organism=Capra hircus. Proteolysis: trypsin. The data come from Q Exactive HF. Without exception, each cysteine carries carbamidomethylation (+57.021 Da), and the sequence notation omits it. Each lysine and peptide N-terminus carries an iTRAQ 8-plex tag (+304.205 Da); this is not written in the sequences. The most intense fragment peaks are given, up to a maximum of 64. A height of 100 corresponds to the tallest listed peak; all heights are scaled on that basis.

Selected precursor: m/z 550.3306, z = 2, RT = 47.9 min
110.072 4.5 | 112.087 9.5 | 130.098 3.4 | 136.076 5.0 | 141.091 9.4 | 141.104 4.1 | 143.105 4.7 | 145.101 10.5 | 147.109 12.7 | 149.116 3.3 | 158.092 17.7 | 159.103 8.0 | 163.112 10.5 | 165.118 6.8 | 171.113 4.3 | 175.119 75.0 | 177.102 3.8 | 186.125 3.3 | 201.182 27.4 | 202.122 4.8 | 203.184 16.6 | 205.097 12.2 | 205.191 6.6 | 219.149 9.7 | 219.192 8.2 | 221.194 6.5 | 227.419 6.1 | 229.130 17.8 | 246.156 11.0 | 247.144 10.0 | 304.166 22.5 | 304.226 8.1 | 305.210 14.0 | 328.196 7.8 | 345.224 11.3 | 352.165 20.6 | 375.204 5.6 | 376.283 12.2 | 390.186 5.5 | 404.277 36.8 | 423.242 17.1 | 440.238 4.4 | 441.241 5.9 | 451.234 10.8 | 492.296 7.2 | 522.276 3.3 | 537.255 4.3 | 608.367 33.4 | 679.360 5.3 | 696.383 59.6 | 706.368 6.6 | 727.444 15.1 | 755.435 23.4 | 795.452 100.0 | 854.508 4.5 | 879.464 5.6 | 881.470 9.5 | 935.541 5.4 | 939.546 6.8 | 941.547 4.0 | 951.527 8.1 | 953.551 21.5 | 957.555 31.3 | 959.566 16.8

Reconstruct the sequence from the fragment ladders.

In neutral form, the 2+ precursor at m/z 550.3306 has a mass of 1098.647 Da.

The y ions, taken from the C-terminus, build up from water plus a proton (19.018):
y1 175.119: +156.101 = R
y2 246.156: +71.037 = A
y3 345.224: +99.068 = V
y4 492.296: +147.072 = F
y6 696.383: +204.087 = a gap (could be F + G, in either order)
MH+ - last y ion: 403.27 = V with the terminal +304.21

b series (read from the N-terminus; start 1.007, a proton):
b1 404.277: +403.270 = V with the terminal +304.21
b3 608.367: +204.090 = a gap (could be F + G, in either order)
b4 755.435: +147.068 = F
b5 854.508: +99.073 = V
Gap from the last b ion to MH+ - H2O: 227.14 = a gap (could be A + R, or L/I + N, or Q + V, in either order)

These singly charged ions give only part of the sequence: V[204.090 Da]FVAR.

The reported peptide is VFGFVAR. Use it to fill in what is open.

FG weighs 204.090, for the gap of 204.090.
Total: 1098.649 Da calculated, 1098.647 Da from the precursor.

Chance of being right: 95%
Annotation: R-17 immonium 112.09, y1-17 158.09, y1 175.12, y2-17 229.13, y2 246.16, internal-GFV 304.17, y3-17 328.20, y3 345.22, internal-FGF 352.17, internal-GFVA 375.20, a1 376.28, b1 404.28, internal-FGFV 451.23, y4 492.30, b3 608.37, y6-17 679.36, y6 696.38, a4 727.44, b4 755.44, b5 854.51